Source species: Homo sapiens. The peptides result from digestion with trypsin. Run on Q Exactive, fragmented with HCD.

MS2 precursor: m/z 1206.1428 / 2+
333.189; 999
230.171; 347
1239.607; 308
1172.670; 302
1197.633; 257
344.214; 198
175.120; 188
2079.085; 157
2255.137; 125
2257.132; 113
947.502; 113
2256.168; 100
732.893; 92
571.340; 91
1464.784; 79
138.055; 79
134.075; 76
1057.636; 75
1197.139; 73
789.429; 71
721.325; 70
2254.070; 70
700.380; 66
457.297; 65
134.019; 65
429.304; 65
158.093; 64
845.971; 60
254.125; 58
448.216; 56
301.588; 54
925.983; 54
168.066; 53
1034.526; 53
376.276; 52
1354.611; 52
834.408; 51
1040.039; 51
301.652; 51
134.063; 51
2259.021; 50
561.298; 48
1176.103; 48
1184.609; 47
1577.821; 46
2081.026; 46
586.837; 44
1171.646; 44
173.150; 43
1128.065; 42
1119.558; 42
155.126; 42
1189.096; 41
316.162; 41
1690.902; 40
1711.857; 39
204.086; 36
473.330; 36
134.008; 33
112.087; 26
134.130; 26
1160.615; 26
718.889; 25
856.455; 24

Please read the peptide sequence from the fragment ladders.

The precursor ion at m/z 1206.1428 carries charge 2+, so its neutral mass is 2410.271 Da.

The y series goes from the C-terminus, and its starting value is water plus a proton (19.018):
y1 175.120: +156.102 = R
y3 333.189: +158.069 = possibly A + S, or G + T
y4 448.216: +115.027 = D
y5 561.298: +113.082 = L/I
y6 721.325: +160.027 = C(+57.02)
y7 834.408: +113.083 = L/I
y8 947.502: +113.094 = L/I
y10 1239.607: +292.105 = possibly E + Y
From: last y ion; to: whole peptide (MH+); difference: 1171.67 = a stretch that the mass alone does not identify

b ladder, starting at 1.007 for a proton, read from the N-terminus:
b1 344.214: +343.207 = N with the terminal +229.16
b2 457.297: +113.083 = L/I
b3 571.340: +114.043 = N
b4 700.380: +129.040 = E
b5 1057.636: +357.256 = K(+229.16)
b6 1172.670: +115.034 = D
b8 1464.784: +292.114 = possibly E + Y
b? 2079.085: +614.301 = a stretch that the mass alone does not identify
What is left from the last b ion to MH+ less water: 314.18 = a stretch that the mass alone does not identify

Reading, N- to C-terminus: (tmt)-NLNEK(tmt)D{292.114}LLC(cam)LD{158.069}R (unresolved stretches are given as masses). Mass does not tell L from I, so L stands for either.

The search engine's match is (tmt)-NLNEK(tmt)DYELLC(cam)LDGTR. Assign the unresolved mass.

- YE: calculated 292.106, observed 292.114
- GT: calculated 158.069, observed 158.069
The whole peptide comes to 2410.257 Da, against 2410.271 measured.

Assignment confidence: 0.99
Interpreted peaks: 175.12: y1, 333.19: y3, 448.22: y4, 561.30: y5, 721.33: y6, 834.41: y7, 947.50: y8, 1239.61: y10, 1354.61: y11, 1711.86: y12, 856.46: y12²⁺, 1034.53: y15²⁺, 344.21: b1, 457.30: b2, 571.34: b3, 700.38: b4, 1057.64: b5, 1172.67: b6, 1464.78: b8, 732.89: b8²⁺, 789.43: b9²⁺, 845.97: b10²⁺, 925.98: b11²⁺, 2079.09: b13, 1040.04: b13²⁺, 158.09: y1-NH3, 316.16: y3-NH3, 429.30: a2, 1197.14: parent-H2O²⁺, 1197.63: parent-NH3²⁺, 112.09: imm. R-NH3, 230.17: cleaved tag